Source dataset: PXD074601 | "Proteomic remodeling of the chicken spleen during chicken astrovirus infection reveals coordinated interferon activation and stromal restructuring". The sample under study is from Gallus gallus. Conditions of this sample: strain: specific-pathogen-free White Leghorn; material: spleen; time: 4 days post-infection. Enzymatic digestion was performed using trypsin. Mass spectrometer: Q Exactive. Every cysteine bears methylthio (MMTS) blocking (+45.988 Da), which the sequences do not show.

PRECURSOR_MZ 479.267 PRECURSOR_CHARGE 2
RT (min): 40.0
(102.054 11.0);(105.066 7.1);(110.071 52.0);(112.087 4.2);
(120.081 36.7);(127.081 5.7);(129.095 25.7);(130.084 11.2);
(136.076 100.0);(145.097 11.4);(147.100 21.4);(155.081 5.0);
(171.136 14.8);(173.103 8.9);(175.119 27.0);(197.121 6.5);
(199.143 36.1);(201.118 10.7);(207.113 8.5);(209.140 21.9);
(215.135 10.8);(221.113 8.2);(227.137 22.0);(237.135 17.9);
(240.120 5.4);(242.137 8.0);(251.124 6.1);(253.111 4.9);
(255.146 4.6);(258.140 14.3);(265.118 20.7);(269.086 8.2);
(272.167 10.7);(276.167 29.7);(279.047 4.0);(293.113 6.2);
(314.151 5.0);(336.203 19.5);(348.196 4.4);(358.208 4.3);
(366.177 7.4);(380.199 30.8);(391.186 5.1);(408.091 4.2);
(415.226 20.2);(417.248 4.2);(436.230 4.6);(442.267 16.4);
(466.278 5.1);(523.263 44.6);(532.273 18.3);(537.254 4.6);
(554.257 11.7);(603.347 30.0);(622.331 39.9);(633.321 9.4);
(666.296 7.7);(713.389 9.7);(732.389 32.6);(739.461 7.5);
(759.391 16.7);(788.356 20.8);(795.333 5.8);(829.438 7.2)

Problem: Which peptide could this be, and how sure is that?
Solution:
1. VVHVSGFGR (confidence 0.99)

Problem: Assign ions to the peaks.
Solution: immonium H = 110.071; y(5) = 523.263; y(6) = 622.331; immonium F = 120.081; b(2) = 199.143; y(7)^2 = 380.199; y(1) = 175.119; b(3) = 336.203; y(7) = 759.391; y(4) = 436.230; immonium R-17 = 112.087

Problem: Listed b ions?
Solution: b2 and b3.

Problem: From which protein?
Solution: Dihydrolipoyl dehydrogenase (RCJMB04_3f8, Q5ZM32), residues 146 to 154; number of other genes with the same peptide: 1.

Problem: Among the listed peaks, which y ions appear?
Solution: y1, y4, y5, y6 and y7.